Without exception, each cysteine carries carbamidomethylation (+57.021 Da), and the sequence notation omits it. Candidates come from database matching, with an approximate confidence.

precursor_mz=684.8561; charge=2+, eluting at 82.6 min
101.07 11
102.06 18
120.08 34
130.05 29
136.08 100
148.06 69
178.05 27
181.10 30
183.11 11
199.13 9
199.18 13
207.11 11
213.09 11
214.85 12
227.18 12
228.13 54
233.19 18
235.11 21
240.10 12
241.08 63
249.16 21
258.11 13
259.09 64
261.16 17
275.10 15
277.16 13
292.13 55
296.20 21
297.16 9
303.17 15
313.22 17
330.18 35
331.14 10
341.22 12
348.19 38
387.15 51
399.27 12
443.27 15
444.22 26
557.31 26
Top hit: GGLLSFLLYQEE - moderate
Annotated peaks: 101.07 [imm. Q], 102.06 [imm. E], 120.08 [imm. F], 130.05 [y1-H2O], 136.08 [imm. Y], 148.06 [y1], 199.18 [int. LL-CO], 207.11 [int. SF-CO], 227.18 [int. LL], 228.13 [b3], 235.11 [int. SF], 240.10 [int. QE-H2O], 249.16 [int. LY-CO], 258.11 [int. QE], 259.09 [y2-H2O], 261.16 [int. FL], 277.16 [int. LY], 292.13 [int. YQ], 313.22 [a4], 330.18 [int. LSF-H2O], 341.22 [b4], 348.19 [int. LSF], 387.15 [y3-H2O], 557.31 [b6-H2O]

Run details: Source species: Mus musculus. The study asks whether obesity and type 2 diabetes-like metabolic conditions increase glycation, glycoxidation and carbonylation of proteins in antigen presenting cells. Dendritic cells were isolated from leptin-deficient Ob/Ob mice and age-matched C57BL/6 controls in biological triplicates, and label-free bottom-up proteomics mapped redox-mediated post-translational modifications. Protease: trypsin. Spectra were acquired on Q Exactive HF.